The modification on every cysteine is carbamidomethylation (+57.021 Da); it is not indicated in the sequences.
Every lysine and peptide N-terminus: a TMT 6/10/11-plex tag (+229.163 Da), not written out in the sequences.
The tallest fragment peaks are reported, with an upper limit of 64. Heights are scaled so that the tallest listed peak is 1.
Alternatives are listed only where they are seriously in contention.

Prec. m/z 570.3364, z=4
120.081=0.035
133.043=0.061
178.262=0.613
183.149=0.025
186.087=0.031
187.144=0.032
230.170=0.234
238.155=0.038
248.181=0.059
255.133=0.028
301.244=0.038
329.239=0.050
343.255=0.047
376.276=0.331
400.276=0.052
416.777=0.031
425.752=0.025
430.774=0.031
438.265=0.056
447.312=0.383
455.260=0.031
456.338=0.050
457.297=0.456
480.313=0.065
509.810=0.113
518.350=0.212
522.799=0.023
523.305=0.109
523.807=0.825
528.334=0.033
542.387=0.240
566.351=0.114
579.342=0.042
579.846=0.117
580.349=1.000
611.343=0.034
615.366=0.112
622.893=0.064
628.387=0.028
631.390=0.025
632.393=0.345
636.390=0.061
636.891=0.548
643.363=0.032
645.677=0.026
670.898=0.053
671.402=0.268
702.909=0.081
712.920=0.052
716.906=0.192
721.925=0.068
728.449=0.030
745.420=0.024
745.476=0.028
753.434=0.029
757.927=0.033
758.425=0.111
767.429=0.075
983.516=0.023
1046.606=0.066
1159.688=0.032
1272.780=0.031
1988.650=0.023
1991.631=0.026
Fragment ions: 376.276 [y1 +K]; 447.312 [y2 +A]; 518.350 [y3 +A]; 632.393 [y4 +N]; 745.476 [y5 +L]; 430.774 [b3++ +KCL]; 1046.606 [b5 +GE]; 523.807 [b5++]; 1159.688 [b6 +L]; 580.349 [b6++]; 1272.780 [b7 +I]; 636.891 [b7++]; 716.906 [b8++ +C]; 767.429 [b9++ +T]; 615.366 [y4-NH3]; 728.449 [y5-NH3]; 757.927 [y12-NH3++]; 758.425 [b9-H2O++]; 186.087 [internal NA]; 133.043 [imm C(cam)]; 230.170 [whole tag]
Hits:
  KCLGELICTLNAAK	0.99
Mods: only the fixed ones
Formula: C91[13C]12H179N22[15N]3O27S2
Mass error: +0.3 ppm
Cleavages seen: 10 of 13
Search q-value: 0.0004
Order not shown by the fragments: K1-L3, G4-E5

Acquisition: Species sampled: Cricetulus griseus. The study compares the proteomes of antibody-producing Chinese hamster lung (CHL-YN) cells, antibody-producing CHO-K1 cells and Chinese hamster lung tissue. The aim is to find which features of the fast-growing CHL-YN host come from the tissue and which are unique to the cell line. Biological triplicates of each group were TMT10plex-labelled, pooled and fractionated into 24 fractions, so each run holds all groups. Recorded for this sample: tmt channels: CHO-K1-IgG cells, CHL-YN-IgG cells, lung tissue (triplicates); fraction: 23. Digestion was done with trypsin. The peptide ions were fragmented by HCD; the mass spectrometer was Orbitrap Fusion Lumos.